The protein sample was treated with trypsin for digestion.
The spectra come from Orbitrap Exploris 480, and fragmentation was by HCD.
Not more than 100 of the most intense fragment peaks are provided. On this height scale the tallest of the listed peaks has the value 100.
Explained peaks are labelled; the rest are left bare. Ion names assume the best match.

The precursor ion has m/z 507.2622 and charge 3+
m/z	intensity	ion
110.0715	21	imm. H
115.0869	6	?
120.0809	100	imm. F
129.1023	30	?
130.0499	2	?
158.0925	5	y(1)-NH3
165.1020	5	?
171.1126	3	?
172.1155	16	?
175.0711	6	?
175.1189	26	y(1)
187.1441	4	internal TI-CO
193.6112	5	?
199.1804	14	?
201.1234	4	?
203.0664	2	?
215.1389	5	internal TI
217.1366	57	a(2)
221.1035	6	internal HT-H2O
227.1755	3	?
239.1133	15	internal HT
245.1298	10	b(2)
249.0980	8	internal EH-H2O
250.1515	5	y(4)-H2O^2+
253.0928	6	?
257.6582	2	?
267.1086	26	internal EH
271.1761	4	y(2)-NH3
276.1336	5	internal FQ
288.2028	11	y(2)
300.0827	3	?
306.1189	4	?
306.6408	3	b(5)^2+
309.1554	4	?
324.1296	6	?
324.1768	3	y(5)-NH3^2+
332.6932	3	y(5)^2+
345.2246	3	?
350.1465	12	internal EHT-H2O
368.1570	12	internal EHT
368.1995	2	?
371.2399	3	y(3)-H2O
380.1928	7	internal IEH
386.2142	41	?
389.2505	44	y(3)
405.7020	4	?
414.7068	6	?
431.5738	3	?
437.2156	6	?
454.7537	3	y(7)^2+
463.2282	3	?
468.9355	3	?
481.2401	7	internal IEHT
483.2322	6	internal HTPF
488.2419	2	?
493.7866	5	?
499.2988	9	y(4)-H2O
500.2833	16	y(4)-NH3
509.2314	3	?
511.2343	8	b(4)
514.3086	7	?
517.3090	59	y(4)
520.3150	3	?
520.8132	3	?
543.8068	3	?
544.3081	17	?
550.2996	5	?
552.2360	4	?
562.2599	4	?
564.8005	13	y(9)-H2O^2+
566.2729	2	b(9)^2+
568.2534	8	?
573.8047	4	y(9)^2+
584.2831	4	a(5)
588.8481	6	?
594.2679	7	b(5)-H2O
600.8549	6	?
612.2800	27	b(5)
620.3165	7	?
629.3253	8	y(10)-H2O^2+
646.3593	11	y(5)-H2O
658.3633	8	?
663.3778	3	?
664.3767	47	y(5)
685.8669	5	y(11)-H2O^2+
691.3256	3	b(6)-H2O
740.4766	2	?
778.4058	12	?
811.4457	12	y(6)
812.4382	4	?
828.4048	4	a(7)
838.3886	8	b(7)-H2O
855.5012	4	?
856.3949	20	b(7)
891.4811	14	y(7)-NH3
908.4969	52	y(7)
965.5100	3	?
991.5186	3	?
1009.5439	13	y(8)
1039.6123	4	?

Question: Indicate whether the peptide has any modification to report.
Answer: No modifications to list.

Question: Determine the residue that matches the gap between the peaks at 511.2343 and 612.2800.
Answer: A difference of 101.0457 is observed; it matches threonine (T), residue mass 101.0477.

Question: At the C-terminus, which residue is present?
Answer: That is arginine (R).

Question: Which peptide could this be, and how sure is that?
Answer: MIEHTPFFQTIR
How sure: confident, 99%

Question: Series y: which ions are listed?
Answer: y1, y2, y3, y4, y5, y6, y7, y8 and y9.

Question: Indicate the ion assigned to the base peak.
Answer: The identity of the m/z 120.0809 peak is imm. F: the immonium ion of phenylalanine.

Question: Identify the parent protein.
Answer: Twin-arginine translocation pathway signal (Pden_4709, A1BB76), residues 129 to 140.